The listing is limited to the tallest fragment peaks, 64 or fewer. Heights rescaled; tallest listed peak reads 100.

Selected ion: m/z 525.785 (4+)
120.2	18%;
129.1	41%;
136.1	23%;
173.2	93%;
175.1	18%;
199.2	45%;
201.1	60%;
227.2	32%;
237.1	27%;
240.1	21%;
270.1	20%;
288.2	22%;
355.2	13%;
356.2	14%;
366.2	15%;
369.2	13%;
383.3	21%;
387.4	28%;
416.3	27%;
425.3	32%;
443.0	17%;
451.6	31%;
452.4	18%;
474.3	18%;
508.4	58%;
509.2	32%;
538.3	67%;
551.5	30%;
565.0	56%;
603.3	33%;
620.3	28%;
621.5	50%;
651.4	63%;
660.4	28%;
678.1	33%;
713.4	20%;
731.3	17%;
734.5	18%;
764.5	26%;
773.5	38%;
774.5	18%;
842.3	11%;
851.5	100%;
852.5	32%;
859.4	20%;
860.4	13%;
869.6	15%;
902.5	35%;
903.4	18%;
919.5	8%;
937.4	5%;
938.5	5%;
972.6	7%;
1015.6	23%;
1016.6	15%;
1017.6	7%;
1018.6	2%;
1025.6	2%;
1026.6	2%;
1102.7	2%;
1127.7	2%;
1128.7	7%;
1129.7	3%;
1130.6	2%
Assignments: y3 +LRK (416.3), y5 +ED (660.4), y6 +L (773.5), y7 +E (902.5), y8 +L (1015.6), y8++ (508.4), y9 +I (1128.7), y9++ (565.0), y10++ +L (621.5), b4 (474.3), b5 +E (603.3), b6 +Q (731.3), b6++ (366.2), b7 +Q (859.4), b8 +L (972.6), y1-H2O (129.1), b2-H2O (240.1), b3-H2O (369.2), b6-H2O (713.4), y6++ or b3 (387.4), y6 13C (774.5), b7 13C (860.4), y7 13C (903.4), y8 13C (1016.6), y9 13C (1129.7)
Hits:
1) KEESEQQLILELEDLRK, 99%
Modifications: none; Elemental formula: C90H154N24O33; Bond coverage: 10 of 16; Observed mass: 2099.111 Da; Residues whose order the peaks leave open: K1-S4, E13-D14, L15-K17

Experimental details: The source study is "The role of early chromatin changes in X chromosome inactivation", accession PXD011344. The analysed material came from Mus musculus. Sample conditions: strain: TX1072 female embryonic stem cell line or derived clone; material: embryonic stem cell nuclear extract; extract: anti-FLAG immunoprecipitation, on-bead digest. enzyme=trypsin. Run on Orbitrap Fusion, fragmented with HCD. The fragment scans are low resolution (about ±0.5 m/z).